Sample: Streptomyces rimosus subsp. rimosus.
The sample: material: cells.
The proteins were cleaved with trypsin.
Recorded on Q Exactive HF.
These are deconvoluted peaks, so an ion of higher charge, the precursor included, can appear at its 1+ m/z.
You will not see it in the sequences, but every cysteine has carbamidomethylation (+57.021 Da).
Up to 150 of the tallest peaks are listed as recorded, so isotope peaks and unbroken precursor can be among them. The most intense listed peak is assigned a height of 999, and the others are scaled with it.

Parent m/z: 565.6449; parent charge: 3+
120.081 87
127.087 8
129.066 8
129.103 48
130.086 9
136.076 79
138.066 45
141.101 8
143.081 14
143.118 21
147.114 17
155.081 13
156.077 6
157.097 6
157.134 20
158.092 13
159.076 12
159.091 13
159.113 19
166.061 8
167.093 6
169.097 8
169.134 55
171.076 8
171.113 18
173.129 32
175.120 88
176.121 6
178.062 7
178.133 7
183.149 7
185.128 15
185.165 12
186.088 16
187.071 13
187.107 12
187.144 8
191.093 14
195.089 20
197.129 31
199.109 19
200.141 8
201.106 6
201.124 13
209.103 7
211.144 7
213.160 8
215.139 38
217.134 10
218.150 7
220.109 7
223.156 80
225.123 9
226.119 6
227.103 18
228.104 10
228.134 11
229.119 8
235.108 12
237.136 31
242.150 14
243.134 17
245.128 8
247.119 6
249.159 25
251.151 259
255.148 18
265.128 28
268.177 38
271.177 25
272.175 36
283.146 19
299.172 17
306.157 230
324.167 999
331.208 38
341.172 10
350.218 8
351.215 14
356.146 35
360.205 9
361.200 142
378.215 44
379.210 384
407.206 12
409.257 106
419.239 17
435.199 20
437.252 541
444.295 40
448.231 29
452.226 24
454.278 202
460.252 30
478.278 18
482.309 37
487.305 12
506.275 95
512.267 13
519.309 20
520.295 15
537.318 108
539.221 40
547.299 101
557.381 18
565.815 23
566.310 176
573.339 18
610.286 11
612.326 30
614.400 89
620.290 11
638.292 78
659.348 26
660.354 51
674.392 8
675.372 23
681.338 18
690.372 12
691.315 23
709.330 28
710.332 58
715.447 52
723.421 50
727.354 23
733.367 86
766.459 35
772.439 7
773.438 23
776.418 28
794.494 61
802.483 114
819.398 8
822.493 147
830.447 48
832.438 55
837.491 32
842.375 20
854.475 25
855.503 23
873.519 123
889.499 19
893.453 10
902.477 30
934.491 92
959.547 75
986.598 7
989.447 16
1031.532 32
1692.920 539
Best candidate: GHSAGEVAIASTGLIGVR (fairly confident, 90%)
Formula: C72H123N23O24
Calculated mass: 1693.9111 Da
Intensity explained: 11%
Cleavages seen: 12 of 17
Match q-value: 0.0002
Protein match: Arginine biosynthesis bifunctional protein ArgJ (argJ, A0ABY3ZCK8)
Protein positions: 99-116
Precursor neutral mass: 1693.913 Da
Order not fixed by the main ion series: G1-H2, S3-E6, G16-V17
Annotated peaks: y1-NH3 (158.092) | a2 (167.093) | y1 (175.120) | y1 M+1 (176.121) | b2 (195.089) | y3 (331.208) | y4 (444.295) | b6 (539.221) | y5 (557.381) | y6 (614.400) | b7 (638.292) | a8 (681.338) | b8-H2O (691.315) | b8 (709.330) | y7 (715.447) | y8 (802.483) | y9-H2O (855.503) | y9 (873.519) | b10 (893.453) | y10 (986.598)